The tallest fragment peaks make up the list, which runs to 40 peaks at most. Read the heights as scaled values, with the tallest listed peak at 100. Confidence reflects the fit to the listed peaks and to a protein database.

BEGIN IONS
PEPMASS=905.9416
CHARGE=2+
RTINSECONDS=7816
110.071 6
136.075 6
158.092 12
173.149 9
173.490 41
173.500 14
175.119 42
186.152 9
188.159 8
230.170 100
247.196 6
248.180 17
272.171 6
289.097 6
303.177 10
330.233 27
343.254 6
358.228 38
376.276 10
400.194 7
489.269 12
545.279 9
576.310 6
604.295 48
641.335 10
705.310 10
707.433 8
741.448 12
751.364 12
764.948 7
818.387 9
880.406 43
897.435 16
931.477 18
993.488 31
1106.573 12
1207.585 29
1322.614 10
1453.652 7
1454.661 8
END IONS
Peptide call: (tmt)-QMDFELLC(cam)QNGAR
Confidence: 99%
Next best: none
Modified residues: a TMT 6/10/11-plex tag on the N-terminus and carbamidomethylation on C8 | Chemical formula: C73[13C]4H124N21[15N]O24S2 | Calculated monoisotopic mass: 1809.8705 Da | Bonds covered: 10 of 12 | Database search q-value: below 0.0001 | Precursor neutral mass: 1809.869 Da | Residues the ladder does not order: Q9-N10, G11-A12
Interpreted peaks:
mz,ion
175.119,y1
303.177,y3
545.279,y5
705.310,y6
818.387,y7
931.477,y8
1207.585,y10
1322.614,y11
1453.652,y12
358.228,b1
489.269,b2
604.295,b3
751.364,b4
880.406,b5
993.488,b6
1106.573,b7
158.092,y1-NH3
400.194,y4-NH3
330.233,a1
897.435,precursor-NH3++
289.097,int C(cam)Q
230.170,whole tag
1454.661,y12 isotope

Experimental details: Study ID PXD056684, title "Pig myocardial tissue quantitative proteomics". The sample comes from Sus scrofa domesticus. Sample details: strain: Large White; material: myocardial tissue. Protease: trypsin. Instrument and fragmentation method: Orbitrap Fusion, HCD.